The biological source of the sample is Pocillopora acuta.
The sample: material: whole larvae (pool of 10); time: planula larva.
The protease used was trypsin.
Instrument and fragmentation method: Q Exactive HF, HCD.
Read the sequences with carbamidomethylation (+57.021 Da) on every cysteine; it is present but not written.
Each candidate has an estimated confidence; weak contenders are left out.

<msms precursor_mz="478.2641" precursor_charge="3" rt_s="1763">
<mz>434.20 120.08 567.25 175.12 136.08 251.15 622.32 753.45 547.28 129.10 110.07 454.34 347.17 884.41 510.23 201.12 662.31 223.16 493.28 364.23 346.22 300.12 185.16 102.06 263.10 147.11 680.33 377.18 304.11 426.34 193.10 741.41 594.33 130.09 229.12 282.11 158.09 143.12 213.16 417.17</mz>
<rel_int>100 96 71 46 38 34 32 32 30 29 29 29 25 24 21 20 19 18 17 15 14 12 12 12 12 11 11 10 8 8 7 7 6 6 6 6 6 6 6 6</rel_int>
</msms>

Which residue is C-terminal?
Arginine, symbol R.

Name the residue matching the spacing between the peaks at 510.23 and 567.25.
The peaks are 57.02 apart, matching glycine (G) with residue mass 57.02.

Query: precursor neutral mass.
1431.770 Da, where the mass equals 3 times (m/z − 1.00728).

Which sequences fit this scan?
KLVIPSDLGYGDR, probability 0.99

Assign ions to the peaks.
175.12 is y1, 347.17 is y3, 510.23 is y4, 567.25 is y5, 680.33 is y6, 454.34 is b4, 753.45 is b7, 158.09 is y1-NH3, 426.34 is a4, 282.11 is internal PSD-H2O, 300.12 is internal PSD, 136.08 is immonium Y
Probably mixed in: HLIEEFDIGSDR (3+), giving 251.15 is b2, 364.23 is b3, 377.18 is y3, 434.20 is y4, 493.28 is b4, 547.28 is y5, 622.32 is b5, 662.31 is y6, 884.41 is b7